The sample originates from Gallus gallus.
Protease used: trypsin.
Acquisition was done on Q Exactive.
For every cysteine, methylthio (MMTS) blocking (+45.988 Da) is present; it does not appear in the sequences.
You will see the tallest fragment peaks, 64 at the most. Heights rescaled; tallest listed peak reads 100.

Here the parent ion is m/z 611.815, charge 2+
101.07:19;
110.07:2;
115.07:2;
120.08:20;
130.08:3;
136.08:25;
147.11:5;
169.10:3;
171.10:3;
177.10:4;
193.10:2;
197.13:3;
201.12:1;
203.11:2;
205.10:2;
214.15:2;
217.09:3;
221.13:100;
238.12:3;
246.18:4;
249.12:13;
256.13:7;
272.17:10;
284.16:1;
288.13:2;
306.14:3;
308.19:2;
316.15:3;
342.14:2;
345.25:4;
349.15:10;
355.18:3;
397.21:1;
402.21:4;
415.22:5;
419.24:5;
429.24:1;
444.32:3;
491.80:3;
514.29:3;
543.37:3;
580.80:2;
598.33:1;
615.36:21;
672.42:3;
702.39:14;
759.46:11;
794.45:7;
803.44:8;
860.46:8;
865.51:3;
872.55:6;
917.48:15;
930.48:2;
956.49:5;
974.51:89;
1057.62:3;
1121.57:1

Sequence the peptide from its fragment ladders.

The uncharged mass of the precursor at m/z 611.815 (2+) is 1221.615 Da.

We read the y series from the C-terminus, starting from water plus a proton (19.018):
y2 272.17: +253.15 = a gap that could be P + R
y3 419.24: +147.07 = F
y5 615.36: +196.12 = a gap that could be P + V
y6 702.39: +87.03 = S
y7 803.44: +101.05 = T
y8 860.46: +57.02 = G
y9 917.48: +57.02 = G
y10 974.51: +57.03 = G
y11 1121.57: +147.06 = F
Spacing between the final y ion and MH+: 101.05 = T

b ions read from the N-terminal end; the starting point is a proton (1.007):
b2 249.12: +248.11 = a gap that could be F + T
b3 306.14: +57.02 = G

Partial sequence: TFGGGTS<196.12>F<253.15>.

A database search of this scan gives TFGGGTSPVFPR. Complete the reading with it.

PV weighs 196.121, for the gap of 196.12.
PR weighs 253.154, for the gap of 253.15.
The peptide's calculated mass is 1221.614 Da.

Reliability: confident, 99%
Fragment annotation: imm(F) (120.08) | internal FG-CO (177.10) | internal PV (197.13) | internal FG (205.10) | a2 (221.13) | b2 (249.12) | y2 (272.17) | internal SPV (284.16) | b3-H2O (288.13) | b3 (306.14) | y3 (419.24) | y5-NH3 (598.33) | y5 (615.36) | y6 (702.39) | y7 (803.44) | y8 (860.46) | y9 (917.48) | y10-H2O (956.49) | y10 (974.51) | y11 (1121.57)
Further peaks fit a co-eluting peptide: YGQISEVVVVK, 2+, precursor 610.85. Ions: y2 (246.18) | y3 (345.25) | b3 (349.15) | y4 (444.32) | y7 (759.46) | y8 (872.55) | y10 (1057.62)